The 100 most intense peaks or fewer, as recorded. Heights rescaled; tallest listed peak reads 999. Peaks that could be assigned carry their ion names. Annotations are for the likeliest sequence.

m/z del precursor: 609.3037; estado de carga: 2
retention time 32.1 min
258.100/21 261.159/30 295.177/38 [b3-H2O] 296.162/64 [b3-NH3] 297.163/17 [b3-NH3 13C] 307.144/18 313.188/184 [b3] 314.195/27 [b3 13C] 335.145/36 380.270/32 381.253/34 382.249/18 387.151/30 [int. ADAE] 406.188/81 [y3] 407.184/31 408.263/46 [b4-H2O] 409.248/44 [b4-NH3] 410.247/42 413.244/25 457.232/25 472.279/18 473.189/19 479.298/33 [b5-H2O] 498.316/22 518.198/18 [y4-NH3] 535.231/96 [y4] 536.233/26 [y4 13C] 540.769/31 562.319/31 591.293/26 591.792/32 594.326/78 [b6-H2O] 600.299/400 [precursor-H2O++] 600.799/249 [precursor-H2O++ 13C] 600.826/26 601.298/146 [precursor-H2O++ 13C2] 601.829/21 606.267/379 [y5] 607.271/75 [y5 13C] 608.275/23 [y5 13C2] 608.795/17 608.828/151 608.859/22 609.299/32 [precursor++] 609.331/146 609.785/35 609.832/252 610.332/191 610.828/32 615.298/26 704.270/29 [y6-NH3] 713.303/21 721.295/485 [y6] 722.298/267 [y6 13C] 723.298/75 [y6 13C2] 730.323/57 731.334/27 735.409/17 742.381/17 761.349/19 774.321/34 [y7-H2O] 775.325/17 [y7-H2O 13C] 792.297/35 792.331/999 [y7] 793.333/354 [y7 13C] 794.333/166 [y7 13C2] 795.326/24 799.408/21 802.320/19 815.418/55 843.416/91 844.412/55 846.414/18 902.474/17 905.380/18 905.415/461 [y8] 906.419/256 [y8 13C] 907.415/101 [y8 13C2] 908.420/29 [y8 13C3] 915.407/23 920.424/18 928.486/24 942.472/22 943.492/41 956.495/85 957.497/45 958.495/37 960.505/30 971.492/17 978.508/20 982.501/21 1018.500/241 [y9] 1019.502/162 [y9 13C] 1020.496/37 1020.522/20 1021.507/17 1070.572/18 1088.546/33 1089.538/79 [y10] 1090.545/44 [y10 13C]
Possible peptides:
#1 QALLADAEAC(cam)R (99%)
Formula: C49H84N16O18S
Calculated mass: 1216.5870 Da
Precursor error: +4.8 ppm
Matched intensity: 71%
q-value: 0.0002
Precursor neutral mass: 1216.593 Da
Order not fixed by the main ion series: A9-R11

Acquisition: Taxonomy: Adineta vaga. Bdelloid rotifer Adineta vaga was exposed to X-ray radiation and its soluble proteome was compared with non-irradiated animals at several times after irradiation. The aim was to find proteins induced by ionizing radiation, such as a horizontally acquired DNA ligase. Sample details: material: whole animal soluble protein extract. For digestion, trypsin was used. Spectra were acquired on timsTOF Pro.